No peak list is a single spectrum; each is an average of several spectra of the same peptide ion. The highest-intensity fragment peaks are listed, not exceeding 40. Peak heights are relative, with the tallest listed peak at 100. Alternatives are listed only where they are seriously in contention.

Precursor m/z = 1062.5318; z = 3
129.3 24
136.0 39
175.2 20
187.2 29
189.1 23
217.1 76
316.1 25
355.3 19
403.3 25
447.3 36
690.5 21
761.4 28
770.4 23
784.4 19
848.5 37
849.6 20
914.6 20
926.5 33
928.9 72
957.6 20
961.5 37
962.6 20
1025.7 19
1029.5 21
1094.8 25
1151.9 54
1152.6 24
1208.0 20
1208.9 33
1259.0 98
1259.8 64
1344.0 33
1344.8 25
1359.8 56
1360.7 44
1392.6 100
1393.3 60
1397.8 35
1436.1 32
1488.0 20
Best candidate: SEVSPGITIDENVEIDKPTSILSAQDSQGR (prob. 99%)
Bonds covered: 16 of 29; Residues the ladder does not order: S1-E2, G6-I7, D10-E11, N12-D16, P18-I21, Q25-D26, S27-G29
Interpreted peaks: 175.2 -> y1 | 447.3 -> y4 | 690.5 -> y6 | 761.4 -> y7 | 848.5 -> y8 | 961.5 -> y9 | 1359.8 -> y13 | 1488.0 -> y14 | 1029.5 -> y19++ | 1151.9 -> y21++ | 1208.0 -> y22++ | 1259.0 -> y23++ | 1344.0 -> y25++ | 1392.6 -> y26++ | 928.9 -> y26+++ | 1436.1 -> y27++ | 957.6 -> y27+++ | 217.1 -> b2 | 316.1 -> b3 | 403.3 -> b4 | 189.1 -> a2 | 849.6 -> y8 isotope | 1360.7 -> y13 isotope

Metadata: Organism of origin: Zea mays. Peptide fragmentation: HCD. MS2 resolution: low (0.5 m/z tolerance).